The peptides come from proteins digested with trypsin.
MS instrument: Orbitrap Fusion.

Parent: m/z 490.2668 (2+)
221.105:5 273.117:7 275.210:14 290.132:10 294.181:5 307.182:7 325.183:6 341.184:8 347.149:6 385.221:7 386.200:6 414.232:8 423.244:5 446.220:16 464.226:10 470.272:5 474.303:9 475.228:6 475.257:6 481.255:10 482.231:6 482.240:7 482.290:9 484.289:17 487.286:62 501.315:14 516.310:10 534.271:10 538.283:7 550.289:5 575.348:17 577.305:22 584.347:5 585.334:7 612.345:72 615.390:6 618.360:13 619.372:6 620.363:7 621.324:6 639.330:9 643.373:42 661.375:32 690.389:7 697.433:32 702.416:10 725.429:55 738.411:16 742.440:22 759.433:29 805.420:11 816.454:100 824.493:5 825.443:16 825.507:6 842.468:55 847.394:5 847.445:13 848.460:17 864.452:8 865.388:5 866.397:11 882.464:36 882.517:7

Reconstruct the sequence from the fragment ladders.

With a charge of 2+, the precursor at m/z 490.2668 amounts to 978.519 Da as a neutral molecule.

y ladder from the C-terminus, baseline water + proton = 19.018:
y ion 516.310: +497.292 = a gap of unknown composition
y ion 615.390: +99.080 = V
y ion 702.416: +87.026 = S
y ion 759.433: +57.017 = G
y ion 816.454: +57.021 = G
From the last y ion up to MH+: 163.07 = Y

The b series is read from the N-terminus and starts from a proton (1.007):
b ion 464.226: +463.219 = a gap of unknown composition
b ion 577.305: +113.079 = L/I
b ion 690.389: +113.084 = L/I
b ion 805.420: +115.031 = D
End of the b ladder to MH+ - H2O: 156.10 = R

The spectrum matches YGGSVLIDR, whose calculated mass is 978.513 Da. The mass differences alone cannot distinguish L from I.

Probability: 90%
Other contenders: PGSYTISVR - 5%
Peak assignments (first sequence):
  273.117 y2-NH3
  385.221 y3-H2O
  386.200 y3-NH3
  464.226 b5
  481.255 parent-H2O²⁺
  516.310 y4
  577.305 b6
  615.390 y5
  690.389 b7
  702.416 y6
  759.433 y7
  805.420 b8
  816.454 y8